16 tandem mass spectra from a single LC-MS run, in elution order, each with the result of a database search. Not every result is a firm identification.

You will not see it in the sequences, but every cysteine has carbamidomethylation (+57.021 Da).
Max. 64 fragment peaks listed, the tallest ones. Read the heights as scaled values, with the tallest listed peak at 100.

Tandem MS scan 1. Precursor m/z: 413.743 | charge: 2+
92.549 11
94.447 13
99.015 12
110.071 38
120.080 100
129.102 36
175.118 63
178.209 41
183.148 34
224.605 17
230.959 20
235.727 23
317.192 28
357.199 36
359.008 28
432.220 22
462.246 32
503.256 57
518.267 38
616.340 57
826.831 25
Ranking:
- LPLADAAR (confidence 99%)
Explained intensity: 41%
Assignments:
175.118 → y1
616.340 → y6
503.256 → y5
357.199 → y7 2+
183.148 → a2
317.192 → y3
432.220 → y4

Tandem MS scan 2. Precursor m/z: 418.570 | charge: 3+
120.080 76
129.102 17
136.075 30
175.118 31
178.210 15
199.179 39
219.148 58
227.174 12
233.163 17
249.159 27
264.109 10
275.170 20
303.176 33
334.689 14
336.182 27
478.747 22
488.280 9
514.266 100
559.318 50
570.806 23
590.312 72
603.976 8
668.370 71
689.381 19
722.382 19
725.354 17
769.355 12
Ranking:
- LLAGLDRPDAGR (confidence 98%)
Explained intensity: 35%
Assignments:
514.266 → y10 2+
199.179 → a2
303.176 → y3
175.118 → y1
336.182 → y6 2+
570.806 → y11 2+
478.747 → y9 2+
227.174 → b2
769.355 → y7-NH3

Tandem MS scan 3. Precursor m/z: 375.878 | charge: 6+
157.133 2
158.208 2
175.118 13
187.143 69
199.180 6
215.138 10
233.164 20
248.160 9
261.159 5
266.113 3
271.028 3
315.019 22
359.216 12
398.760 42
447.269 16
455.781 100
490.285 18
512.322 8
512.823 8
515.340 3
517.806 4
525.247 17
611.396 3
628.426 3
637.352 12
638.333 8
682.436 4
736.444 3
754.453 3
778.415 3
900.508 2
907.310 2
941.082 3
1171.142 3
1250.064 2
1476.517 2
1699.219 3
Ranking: no confident match

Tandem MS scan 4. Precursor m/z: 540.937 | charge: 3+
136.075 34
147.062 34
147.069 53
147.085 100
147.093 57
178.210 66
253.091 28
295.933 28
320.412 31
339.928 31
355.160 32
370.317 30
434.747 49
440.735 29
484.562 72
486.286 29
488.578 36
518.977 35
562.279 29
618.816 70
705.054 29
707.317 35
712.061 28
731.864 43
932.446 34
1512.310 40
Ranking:
- SAPELAGDLYGDRTR (confidence 90%)
Explained intensity: 19%
Assignments:
618.816 → y11 2+
731.864 → y13 2+
136.075 → imm Y
440.735 → y7 2+
562.279 → y10 2+

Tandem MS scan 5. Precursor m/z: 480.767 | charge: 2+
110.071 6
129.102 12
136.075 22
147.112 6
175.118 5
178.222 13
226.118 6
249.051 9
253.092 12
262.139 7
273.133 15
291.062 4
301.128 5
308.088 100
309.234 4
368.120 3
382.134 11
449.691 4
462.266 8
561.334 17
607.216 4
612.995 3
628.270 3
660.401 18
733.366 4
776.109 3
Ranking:
- NWVVTVSR (confidence 85%)
Explained intensity: 22%
Assignments:
660.401 → y6
561.334 → y5
273.133 → a2
462.266 → y4
175.118 → y1
301.128 → b2

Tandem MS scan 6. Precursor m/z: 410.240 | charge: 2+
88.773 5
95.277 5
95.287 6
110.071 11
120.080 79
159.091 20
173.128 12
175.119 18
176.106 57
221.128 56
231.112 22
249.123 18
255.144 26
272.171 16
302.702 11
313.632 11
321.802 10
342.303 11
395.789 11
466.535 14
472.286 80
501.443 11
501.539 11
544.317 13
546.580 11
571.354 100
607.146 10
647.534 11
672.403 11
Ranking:
- FTVSLPR (confidence 90%)
Explained intensity: 63%
Assignments:
571.354 → y5
472.286 → y4
120.080 → imm F
221.128 → a2
255.144 → y2-NH3
231.112 → b2-H2O
175.119 → y1
249.123 → b2
272.171 → y2
672.403 → y6

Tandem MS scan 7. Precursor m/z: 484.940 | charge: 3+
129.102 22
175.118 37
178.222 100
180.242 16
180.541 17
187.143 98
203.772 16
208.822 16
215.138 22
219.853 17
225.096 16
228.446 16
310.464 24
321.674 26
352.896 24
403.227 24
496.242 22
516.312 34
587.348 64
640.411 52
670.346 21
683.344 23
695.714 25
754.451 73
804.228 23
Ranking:
- TDKDLPPVAIIDR (confidence 90%)
Explained intensity: 19%
Assignments:
587.348 → y5
175.118 → y1
516.312 → y4
403.227 → y3

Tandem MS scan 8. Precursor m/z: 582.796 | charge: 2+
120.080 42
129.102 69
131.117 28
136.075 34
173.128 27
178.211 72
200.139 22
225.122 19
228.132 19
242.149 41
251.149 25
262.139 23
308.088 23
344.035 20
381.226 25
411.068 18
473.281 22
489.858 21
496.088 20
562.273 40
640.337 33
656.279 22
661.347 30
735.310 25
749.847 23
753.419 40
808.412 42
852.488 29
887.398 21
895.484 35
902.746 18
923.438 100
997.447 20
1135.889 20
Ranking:
- LQDFVNLCR (confidence 95%)
Explained intensity: 29%
Assignments:
923.438 → y7
808.412 → y6
120.080 → imm F
242.149 → b2
562.273 → y4
661.347 → y5
225.122 → b2-NH3

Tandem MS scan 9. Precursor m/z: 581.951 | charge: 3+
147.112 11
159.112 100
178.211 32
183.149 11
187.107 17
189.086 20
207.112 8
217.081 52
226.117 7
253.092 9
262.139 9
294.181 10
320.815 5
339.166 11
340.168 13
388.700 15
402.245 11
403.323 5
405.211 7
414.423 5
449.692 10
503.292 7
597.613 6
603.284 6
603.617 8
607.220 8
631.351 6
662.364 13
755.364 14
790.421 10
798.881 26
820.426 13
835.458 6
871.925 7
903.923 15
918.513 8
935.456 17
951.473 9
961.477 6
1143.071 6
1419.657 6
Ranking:
- FSDEEFAKTSWQLR (confidence 75%)
Assignments:
798.881 → y13 2+
755.364 → y12 2+
790.421 → y6
918.513 → y7
207.112 → a2

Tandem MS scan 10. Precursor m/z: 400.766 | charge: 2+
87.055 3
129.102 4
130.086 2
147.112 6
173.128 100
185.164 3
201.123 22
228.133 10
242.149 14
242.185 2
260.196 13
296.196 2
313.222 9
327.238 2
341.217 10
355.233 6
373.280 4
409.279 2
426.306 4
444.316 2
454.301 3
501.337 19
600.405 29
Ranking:
- SLVGALLK (confidence 98%)
Explained intensity: 91%
Assignments:
173.128 → a2
600.405 → y6
201.123 → b2
501.337 → y5
242.149 → int(GAL)
260.196 → y2
228.133 → int(VGA)
341.217 → int(LVGA)
355.233 → int(GALL)
147.112 → y1
129.102 → y1-H2O
426.306 → y4-H2O
373.280 → y3
444.316 → y4
130.086 → y1-NH3
242.185 → y2-H2O

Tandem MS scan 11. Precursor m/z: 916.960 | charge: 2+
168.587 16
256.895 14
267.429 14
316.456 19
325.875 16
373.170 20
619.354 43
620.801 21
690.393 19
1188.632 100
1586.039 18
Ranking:
- [+42.0106]-TAGTNSAPTASAAAPFLSR (confidence 60%)
Assignments:
1188.632 → y12
619.354 → y5
373.170 → b4
690.393 → y6

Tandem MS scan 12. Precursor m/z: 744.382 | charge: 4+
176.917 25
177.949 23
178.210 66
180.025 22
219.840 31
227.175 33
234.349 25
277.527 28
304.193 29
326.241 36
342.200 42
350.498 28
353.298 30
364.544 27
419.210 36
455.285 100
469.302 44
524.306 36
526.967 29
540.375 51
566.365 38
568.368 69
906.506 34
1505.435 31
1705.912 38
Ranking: no reliable match

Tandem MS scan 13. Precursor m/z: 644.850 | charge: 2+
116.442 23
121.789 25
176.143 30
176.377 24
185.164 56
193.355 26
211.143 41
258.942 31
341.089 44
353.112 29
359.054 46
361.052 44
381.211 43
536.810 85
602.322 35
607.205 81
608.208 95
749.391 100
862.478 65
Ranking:
- DTPLLFLQEGR (confidence 90%)
Explained intensity: 31%
Assignments:
749.391 → y6
536.810 → y9 2+
862.478 → y7
602.322 → y5

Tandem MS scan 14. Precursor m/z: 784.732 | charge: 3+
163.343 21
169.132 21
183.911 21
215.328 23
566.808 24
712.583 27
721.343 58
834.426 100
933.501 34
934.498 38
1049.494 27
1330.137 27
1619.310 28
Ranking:
- FLSELEQMAPSSVVIDTAATSR (confidence 60%)
Assignments:
834.426 → y8
721.343 → y7
934.498 → y9 M+1
933.501 → y9
1049.494 → b9

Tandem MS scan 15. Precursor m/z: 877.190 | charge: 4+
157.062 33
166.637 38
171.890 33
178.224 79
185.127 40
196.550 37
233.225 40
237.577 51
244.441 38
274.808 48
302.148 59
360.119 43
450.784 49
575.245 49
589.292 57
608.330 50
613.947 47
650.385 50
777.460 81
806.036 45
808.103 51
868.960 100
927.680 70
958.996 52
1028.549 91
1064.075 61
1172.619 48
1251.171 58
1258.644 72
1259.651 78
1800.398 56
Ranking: none found

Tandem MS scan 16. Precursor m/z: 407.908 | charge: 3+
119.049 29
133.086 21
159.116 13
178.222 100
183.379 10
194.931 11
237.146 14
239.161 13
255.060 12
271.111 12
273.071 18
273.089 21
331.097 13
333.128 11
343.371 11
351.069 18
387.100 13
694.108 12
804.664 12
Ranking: unassigned

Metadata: The material is from Mycolicibacterium smegmatis. Sample conditions: material: cells; genotype: wild type (untagged); time: stationary phase (24 h); medium: Middlebrook 7H9 with 0.2% glycerol and 0.05% Tween 80; extract: anti-FLAG immunoprecipitation eluate. The digesting enzyme was trypsin. Run on Orbitrap Fusion Lumos, fragmented with HCD.